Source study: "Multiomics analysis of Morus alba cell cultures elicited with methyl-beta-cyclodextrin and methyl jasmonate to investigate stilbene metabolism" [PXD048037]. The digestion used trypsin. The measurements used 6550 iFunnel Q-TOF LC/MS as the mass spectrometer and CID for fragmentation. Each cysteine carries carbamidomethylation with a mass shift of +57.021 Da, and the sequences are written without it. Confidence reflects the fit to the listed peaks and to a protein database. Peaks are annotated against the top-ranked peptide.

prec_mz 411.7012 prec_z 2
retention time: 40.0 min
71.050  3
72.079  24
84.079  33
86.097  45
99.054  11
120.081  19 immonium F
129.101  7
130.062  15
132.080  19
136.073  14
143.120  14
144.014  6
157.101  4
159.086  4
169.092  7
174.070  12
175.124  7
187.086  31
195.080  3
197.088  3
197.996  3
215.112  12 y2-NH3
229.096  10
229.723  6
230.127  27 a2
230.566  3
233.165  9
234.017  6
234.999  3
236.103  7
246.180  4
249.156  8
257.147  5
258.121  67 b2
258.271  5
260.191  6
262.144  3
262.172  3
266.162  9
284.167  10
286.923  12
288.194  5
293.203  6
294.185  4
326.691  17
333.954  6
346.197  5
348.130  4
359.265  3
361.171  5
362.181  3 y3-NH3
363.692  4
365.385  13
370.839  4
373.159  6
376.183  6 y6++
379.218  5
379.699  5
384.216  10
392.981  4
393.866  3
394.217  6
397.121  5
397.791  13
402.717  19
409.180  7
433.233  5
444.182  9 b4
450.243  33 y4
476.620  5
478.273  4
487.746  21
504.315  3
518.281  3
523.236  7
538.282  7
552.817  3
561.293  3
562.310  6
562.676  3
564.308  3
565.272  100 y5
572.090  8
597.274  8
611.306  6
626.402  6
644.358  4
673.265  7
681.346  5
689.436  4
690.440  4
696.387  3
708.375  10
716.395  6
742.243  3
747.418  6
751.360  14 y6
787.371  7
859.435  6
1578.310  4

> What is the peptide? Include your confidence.
AWDAFGR 0.90

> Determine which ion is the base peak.
For m/z 565.272, the assignment is y5: the last 5 residues (DAFGR), charge 1+.

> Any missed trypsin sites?
There are none.

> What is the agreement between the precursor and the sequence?
The calculated value is m/z 411.6983, and the resulting error is +7.1 ppm.

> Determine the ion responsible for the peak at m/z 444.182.
The peak at m/z 444.182 is assigned to b4, which represents the first 4 residues (AWDA), charge 1+.